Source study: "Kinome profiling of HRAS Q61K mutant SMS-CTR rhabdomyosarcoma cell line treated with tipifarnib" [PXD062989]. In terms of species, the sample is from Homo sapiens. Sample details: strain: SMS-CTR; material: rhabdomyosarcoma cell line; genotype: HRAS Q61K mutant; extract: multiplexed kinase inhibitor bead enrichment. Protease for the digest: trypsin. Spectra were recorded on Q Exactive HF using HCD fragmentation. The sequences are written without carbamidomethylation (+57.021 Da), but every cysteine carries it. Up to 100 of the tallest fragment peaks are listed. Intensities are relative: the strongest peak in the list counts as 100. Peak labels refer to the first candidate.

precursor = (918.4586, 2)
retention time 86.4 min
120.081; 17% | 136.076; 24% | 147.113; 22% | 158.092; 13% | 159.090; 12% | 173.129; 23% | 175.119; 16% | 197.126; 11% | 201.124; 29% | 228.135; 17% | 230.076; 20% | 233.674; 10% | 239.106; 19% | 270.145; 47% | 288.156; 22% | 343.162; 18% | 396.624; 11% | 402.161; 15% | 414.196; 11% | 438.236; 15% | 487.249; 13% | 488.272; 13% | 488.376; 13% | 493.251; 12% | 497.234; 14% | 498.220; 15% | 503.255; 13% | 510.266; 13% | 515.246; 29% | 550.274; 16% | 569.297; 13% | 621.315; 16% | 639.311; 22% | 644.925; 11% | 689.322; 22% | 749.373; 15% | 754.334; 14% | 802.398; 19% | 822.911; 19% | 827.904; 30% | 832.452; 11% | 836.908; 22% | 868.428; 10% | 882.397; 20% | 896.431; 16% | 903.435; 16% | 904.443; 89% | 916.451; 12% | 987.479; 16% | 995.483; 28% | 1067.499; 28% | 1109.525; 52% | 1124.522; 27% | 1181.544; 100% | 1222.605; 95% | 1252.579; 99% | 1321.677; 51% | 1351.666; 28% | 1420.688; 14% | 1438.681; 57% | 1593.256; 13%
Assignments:
mz,ion
175.119,y1
510.266,y4
639.311,y5
754.334,y6
882.397,y7
995.483,y8
1109.525,y9
1222.605,y10
1321.677,y11
402.161,b4
515.246,b5
158.092,y1-NH3
497.234,b5-H2O
498.220,b5-NH3
487.249,a5
343.162,int DNL
414.196,int ADNL
120.081,imm(F)
Match: TADNLVLNLQDESFTR (prob. 99%)
Molecular formula: C78H126N22O29
Theoretical neutral mass: 1834.9061 Da
Precursor error: -1.9 ppm
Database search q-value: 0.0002
Protein match: Prohibitin-2 (PHB2, Q99623)
Position in protein: 274-289
Protein's organism: Homo sapiens
Measured neutral mass: 1834.903 Da
Termini: one end was not made by the enzyme
Residues whose order the peaks leave open: T1-N4, S13-T15